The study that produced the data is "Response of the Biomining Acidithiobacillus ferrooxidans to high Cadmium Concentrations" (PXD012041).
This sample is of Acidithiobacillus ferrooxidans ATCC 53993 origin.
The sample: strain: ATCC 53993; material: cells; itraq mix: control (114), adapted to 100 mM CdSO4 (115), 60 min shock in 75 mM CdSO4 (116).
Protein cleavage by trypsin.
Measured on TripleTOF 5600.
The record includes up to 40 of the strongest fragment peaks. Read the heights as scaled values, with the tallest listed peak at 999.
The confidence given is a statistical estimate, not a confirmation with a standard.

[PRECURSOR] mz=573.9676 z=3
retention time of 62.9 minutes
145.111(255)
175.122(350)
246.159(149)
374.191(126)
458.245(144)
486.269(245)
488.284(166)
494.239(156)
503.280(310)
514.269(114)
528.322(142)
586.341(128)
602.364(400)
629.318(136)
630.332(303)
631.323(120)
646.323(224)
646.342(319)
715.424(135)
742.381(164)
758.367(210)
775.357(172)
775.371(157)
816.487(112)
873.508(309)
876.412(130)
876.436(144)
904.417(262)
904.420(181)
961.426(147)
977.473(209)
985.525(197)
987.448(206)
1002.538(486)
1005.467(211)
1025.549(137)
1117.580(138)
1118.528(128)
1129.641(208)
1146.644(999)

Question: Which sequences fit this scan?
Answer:
  (itraq4)-TREDEETLVNTIR (0.99)

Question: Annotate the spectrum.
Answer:
| m/z | ion |
|---|---|
| 175.122 | y1 |
| 602.364 | y5 |
| 816.487 | y7 |
| 246.159 | b1 |
| 646.323 | b4 |
| 775.371 | b5 |
| 904.417 | b6 |
| 1005.467 | b7 |
| 1118.528 | b8 |
| 486.269 | y4-NH3 |
| 514.269 | b3-NH3 |
| 987.448 | b7-H2O |
| 977.473 | a7 |
| 145.111 | tag ion |